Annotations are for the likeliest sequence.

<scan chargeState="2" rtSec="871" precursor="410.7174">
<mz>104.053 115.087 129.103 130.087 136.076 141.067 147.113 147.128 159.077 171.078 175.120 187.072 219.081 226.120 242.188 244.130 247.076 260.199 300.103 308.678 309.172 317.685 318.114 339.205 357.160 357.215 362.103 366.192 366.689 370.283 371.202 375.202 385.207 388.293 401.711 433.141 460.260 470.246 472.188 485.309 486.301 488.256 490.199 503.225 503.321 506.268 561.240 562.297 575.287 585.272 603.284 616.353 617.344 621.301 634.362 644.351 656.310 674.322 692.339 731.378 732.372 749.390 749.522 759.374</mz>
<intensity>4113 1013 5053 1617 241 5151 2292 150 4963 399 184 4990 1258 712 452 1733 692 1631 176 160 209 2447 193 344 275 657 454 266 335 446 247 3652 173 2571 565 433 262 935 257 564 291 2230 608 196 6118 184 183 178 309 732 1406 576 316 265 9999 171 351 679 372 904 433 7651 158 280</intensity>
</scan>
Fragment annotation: 104.053 -> Imm-M, 129.103 -> y(1)-H2O, 130.087 -> y(1)-NH3, 147.113 -> y(1), 159.077 -> a(2), 187.072 -> b(2), 219.081 -> int DM-CO, 242.188 -> y(2)-H2O, 244.130 -> int DK, 247.076 -> int DM, 260.199 -> y(2), 300.103 -> b(3)-H2O, 308.678 -> y(5)-H2O 2+, 309.172 -> y(5)-NH3 2+, 317.685 -> y(5) 2+, 318.114 -> b(3), 357.215 -> int DKL, 362.103 -> int DMD, 366.192 -> y(6)-H2O 2+, 366.689 -> y(6)-NH3 2+, 370.283 -> y(3)-H2O, 375.202 -> y(6) 2+, 388.293 -> y(3), 401.711 -> parent-H2O 2+, 433.141 -> b(4), 485.309 -> y(4)-H2O, 488.256 -> int MDKL, 490.199 -> int DMDK, 503.321 -> y(4), 561.240 -> b(5), 616.353 -> y(5)-H2O, 634.362 -> y(5), 656.310 -> b(6)-H2O, 674.322 -> b(6), 731.378 -> y(6)-H2O, 749.390 -> y(6)
Best match: ADMDKLK (99%)
Modifications: none; Elemental formula: C34H61N9O12S; Error: +5.1 ppm; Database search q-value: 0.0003; Protein match: Lipoprotein (C3Y92_02590, A0A4P6HIH3); Residues: 245-251; Measured neutral mass: 819.420 Da; Residues the ladder does not order: none

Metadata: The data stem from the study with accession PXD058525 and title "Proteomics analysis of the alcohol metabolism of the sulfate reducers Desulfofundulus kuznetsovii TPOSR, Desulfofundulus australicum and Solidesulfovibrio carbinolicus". Experimental condition: material: cells; genotype: wild type; treatment: electron donor: methanol; dose: 20 mM; medium: sulfate basal medium with cobalt and vitamin B12; time: mid-exponential phase. The peptides come from proteins digested with trypsin. How were the spectra acquired? On Orbitrap Exploris 480, using HCD.